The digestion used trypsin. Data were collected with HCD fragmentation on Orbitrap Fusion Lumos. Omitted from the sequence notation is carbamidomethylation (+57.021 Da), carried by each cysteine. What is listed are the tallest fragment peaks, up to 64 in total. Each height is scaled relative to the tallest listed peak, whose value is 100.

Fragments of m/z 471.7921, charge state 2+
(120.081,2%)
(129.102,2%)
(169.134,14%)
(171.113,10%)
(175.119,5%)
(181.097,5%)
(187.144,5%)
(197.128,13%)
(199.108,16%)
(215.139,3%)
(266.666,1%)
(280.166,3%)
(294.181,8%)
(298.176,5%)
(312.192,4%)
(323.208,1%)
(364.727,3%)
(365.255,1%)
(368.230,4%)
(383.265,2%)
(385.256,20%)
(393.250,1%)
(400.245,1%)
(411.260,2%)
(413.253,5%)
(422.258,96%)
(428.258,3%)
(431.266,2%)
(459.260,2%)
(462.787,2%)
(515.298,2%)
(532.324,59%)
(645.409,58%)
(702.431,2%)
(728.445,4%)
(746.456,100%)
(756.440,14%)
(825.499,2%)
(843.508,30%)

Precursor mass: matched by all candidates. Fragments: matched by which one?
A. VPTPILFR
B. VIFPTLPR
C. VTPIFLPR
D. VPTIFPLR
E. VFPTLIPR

Choice D (VPTIFPLR).

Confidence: firm, 99%
Matched peaks: [(120.081, "imm. F"), (169.134, "a2"), (171.113, "internal PT-CO"), (175.119, "y1"), (181.097, "internal PT-H2O"), (187.144, "internal TI-CO"), (197.128, "b2"), (199.108, "internal PT"), (215.139, "internal TI"), (266.666, "y4^2"), (280.166, "b3-H2O"), (294.181, "internal PTI-H2O"), (298.176, "b3"), (312.192, "internal PTI"), (323.208, "y5^2"), (364.727, "y6-H2O^2"), (368.230, "y3-NH3"), (383.265, "a4"), (385.256, "y3"), (393.250, "b4-H2O"), (411.260, "b4"), (413.253, "y7-H2O^2"), (422.258, "y7^2"), (459.260, "internal PTIF"), (462.787, "precursor-H2O^2"), (515.298, "y4-NH3"), (532.324, "y4"), (645.409, "y5"), (728.445, "y6-H2O"), (746.456, "y6"), (825.499, "y7-H2O"), (843.508, "y7")]